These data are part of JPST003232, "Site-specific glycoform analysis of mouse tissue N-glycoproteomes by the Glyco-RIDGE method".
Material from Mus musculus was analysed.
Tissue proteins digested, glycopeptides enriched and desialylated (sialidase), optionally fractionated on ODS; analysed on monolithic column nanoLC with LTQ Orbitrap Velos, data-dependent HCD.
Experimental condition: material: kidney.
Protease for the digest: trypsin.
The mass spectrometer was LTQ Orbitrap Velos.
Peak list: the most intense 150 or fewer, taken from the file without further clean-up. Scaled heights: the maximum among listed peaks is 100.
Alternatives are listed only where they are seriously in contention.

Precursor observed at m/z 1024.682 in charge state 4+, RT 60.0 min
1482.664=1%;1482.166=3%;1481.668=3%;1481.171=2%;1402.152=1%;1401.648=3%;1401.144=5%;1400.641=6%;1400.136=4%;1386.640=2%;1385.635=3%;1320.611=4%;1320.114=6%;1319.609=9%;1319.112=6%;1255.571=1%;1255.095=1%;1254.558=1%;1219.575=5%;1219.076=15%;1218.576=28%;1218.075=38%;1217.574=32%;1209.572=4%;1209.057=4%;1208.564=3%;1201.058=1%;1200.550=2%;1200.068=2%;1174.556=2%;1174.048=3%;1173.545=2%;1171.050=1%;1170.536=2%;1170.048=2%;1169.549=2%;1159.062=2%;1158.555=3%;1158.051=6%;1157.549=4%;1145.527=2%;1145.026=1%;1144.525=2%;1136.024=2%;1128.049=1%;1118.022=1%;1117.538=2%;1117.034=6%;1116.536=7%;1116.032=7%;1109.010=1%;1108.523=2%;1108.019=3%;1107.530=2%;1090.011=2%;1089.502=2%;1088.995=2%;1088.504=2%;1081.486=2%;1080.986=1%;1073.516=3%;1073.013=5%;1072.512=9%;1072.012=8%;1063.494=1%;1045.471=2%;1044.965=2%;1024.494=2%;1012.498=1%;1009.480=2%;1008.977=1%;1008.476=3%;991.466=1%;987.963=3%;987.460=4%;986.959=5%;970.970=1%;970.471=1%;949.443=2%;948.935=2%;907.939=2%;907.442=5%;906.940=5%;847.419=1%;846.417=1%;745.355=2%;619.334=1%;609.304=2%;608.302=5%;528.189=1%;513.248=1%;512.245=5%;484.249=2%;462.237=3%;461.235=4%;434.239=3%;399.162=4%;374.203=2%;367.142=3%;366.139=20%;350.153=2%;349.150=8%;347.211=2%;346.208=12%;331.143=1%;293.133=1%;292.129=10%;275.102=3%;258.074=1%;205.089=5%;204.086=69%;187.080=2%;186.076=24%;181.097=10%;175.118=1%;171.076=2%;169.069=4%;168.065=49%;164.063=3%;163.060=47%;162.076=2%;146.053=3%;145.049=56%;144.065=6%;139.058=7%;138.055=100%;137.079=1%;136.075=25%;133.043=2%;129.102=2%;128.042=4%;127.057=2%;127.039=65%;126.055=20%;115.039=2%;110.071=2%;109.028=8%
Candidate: YQGIC[Carbamidomethyl]PPVARN[Glycan:HexNAc2Hex9]ETHFDAGAK (90%)
Mods: carbamidomethylation on C5 and an N-glycan of composition HexNAc2Hex9 on N11 | Cleavages seen: 7 of 19 | Protein: Angiotensin-converting enzyme (Ace, P09470) | Protein positions: 504-523 | Taxon: Mus musculus | Precursor neutral mass: 4094.699 Da | Residues whose order the peaks leave open: Y1-Q2, I4-E12, A17-K20
Matched peaks:
y4: 346.208
y5: 461.235
y6: 608.302
y7: 745.355
y8: 846.417
y18(2+): 970.471
b2: 292.129
b3: 349.150
y1-H2O: 129.102
b2-NH3: 275.102
b3-H2O: 331.143
oxonium HexNAc fragment: 138.055
oxonium HexNAc fragment: 144.065
oxonium HexNAc-2H2O: 168.065
oxonium HexNAc-H2O: 186.076
oxonium HexNAc: 204.086
oxonium HexHexNAc: 366.139
oxonium Hex2HexNAc: 528.189
Y0(2+): 1116.032
Y1(2+): 1217.574
Y2(2+): 1319.112
Y3(2+): 1400.136
Y4(2+): 1481.171
imm H: 110.071
imm C(cam): 133.043
imm Y: 136.075
imm Y+i: 137.079
oxonium HexNAc fragment+i: 139.058
oxonium HexNAc-2H2O+i: 169.069
oxonium HexNAc-H2O+i: 187.080
oxonium HexNAc+i: 205.089
b2+i: 293.133
y4+i: 347.211
b3+i: 350.153
oxonium HexHexNAc+i: 367.142
y5+i: 462.237
y6+i: 609.304
y8+i: 847.419
y18(2+)+i: 970.970
Y0(2+)+i: 1116.536
Y0(2+)+2i: 1117.034
Y0(2+)+3i: 1117.538
Y1(2+)+i: 1218.075
Y1(2+)+2i: 1218.576
Y1(2+)+3i: 1219.076
Y2(2+)+i: 1319.609
Y2(2+)+2i: 1320.114
Y2(2+)+3i: 1320.611
Y3(2+)+i: 1400.641
Y3(2+)+2i: 1401.144
Y3(2+)+3i: 1401.648
Y4(2+)+i: 1481.668
Y4(2+)+2i: 1482.166
Y4(2+)+3i: 1482.664